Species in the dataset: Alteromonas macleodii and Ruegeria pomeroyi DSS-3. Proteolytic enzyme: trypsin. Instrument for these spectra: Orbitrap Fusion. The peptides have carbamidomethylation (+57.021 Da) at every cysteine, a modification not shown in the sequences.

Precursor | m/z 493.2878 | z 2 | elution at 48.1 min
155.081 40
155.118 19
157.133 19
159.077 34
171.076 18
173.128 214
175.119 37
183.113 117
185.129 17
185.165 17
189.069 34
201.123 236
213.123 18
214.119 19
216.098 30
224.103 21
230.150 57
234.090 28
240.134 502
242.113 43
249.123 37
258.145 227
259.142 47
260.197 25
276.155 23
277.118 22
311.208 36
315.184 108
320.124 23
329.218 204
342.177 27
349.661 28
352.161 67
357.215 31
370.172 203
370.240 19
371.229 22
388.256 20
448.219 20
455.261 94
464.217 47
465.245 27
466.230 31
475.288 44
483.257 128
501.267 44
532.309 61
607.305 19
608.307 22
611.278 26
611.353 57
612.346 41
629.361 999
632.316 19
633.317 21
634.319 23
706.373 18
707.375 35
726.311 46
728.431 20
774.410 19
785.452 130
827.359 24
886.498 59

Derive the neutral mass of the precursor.
Subtract 1.00728 from the m/z and multiply the result by 2: 984.561 Da.

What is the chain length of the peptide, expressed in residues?
It has 10 residues.

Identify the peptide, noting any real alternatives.
VTGVPGSQLK, probability 0.99

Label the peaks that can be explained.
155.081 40 internal-PG
155.118 19 ?
157.133 19 ?
159.077 34 internal-TG
171.076 18 ?
173.128 214 a2
175.119 37 ?
183.113 117 b2-H2O
185.129 17 ?
185.165 17 ?
189.069 34 ?
201.123 236 b2
213.123 18 ?
214.119 19 ?
216.098 30 internal-SQ
224.103 21 internal-PGS-H2O
230.150 57 a3
234.090 28 ?
240.134 502 b3-H2O
242.113 43 internal-PGS
249.123 37 ?
258.145 227 b3
259.142 47 ?
260.197 25 y2
276.155 23 ?
277.118 22 ?
311.208 36 ?
315.184 108 y6 2+
320.124 23 ?
329.218 204 a4
342.177 27 ?
349.661 28 ?
352.161 67 ?
357.215 31 b4
370.172 203 internal-PGSQ
370.240 19 ?
371.229 22 y3-NH3
388.256 20 y3
448.219 20 ?
455.261 94 ?
464.217 47 ?
465.245 27 ?
466.230 31 ?
475.288 44 y4
483.257 128 internal-PGSQL
501.267 44 ?
532.309 61 y5
607.305 19 ?
608.307 22 ?
611.278 26 ?
611.353 57 y6-H2O
612.346 41 ?
629.361 999 y6
632.316 19 ?
633.317 21 ?
634.319 23 ?
706.373 18 ?
707.375 35 ?
726.311 46 ?
728.431 20 y7
774.410 19 ?
785.452 130 y8
827.359 24 ?
886.498 59 y9

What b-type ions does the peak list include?
b2, b3 and b4.

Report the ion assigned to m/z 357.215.
The signal at m/z 357.215 is annotated b4: the first 4 residues (VTGV), charge 1+.

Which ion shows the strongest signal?
The peak at m/z 629.361 is the ion y6, which here means the last 6 residues (PGSQLK), charge 1+.

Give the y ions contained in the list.
y2, y3, y4, y5, y6, y7, y8 and y9.